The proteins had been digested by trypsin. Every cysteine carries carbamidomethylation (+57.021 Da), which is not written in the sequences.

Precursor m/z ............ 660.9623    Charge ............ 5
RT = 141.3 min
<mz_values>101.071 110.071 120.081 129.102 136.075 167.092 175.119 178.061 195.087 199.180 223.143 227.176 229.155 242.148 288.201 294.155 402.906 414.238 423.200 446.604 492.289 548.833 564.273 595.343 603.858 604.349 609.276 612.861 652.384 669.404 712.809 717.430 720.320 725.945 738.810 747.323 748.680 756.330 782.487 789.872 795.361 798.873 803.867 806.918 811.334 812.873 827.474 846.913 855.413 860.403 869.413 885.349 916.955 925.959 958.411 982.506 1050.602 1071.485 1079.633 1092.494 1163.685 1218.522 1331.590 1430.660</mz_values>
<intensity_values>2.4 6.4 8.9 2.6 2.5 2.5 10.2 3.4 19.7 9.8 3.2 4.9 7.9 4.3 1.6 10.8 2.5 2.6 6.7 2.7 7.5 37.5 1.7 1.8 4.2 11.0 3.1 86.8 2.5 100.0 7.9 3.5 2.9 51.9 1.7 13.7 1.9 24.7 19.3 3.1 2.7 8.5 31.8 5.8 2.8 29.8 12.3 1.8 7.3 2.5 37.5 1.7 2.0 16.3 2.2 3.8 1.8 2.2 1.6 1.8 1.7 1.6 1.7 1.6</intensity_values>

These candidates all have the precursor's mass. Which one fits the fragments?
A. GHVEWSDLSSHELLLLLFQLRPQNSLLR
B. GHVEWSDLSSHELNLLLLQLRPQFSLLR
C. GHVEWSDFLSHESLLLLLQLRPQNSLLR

Option C, GHVEWSDFLSHESLLLLLQLRPQNSLLR.

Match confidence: 99%
Identified fragments: imm(Q) 101.071 | imm(H) 110.071 | imm(F) 120.081 | a2 167.092 | y1 175.119 | b2 195.087 | internal LL-CO 199.180 | internal LL 227.176 | internal LQ 242.148 | y2 288.201 | b3 294.155 | y7²⁺ 414.238 | b4 423.200 | y11³⁺ 446.604 | y8²⁺ 492.289 | y9²⁺ 548.833 | y10-H2O²⁺ 603.858 | y10-NH3²⁺ 604.349 | b5 609.276 | y10²⁺ 612.861 | y11²⁺ 669.404 | b12²⁺ 712.809 | y12-NH3²⁺ 717.430 | y12²⁺ 725.945 | b13-H2O²⁺ 747.323 | b13²⁺ 756.330 | y13²⁺ 782.487 | b14-H2O²⁺ 803.867 | b7 811.334 | b14²⁺ 812.873 | y7 827.474 | b15-H2O²⁺ 860.403 | b15²⁺ 869.413 | b16-H2O²⁺ 916.955 | b16²⁺ 925.959 | b8 958.411 | b17²⁺ 982.506 | b9 1071.485 | y9-NH3 1079.633 | y20-NH3²⁺ 1163.685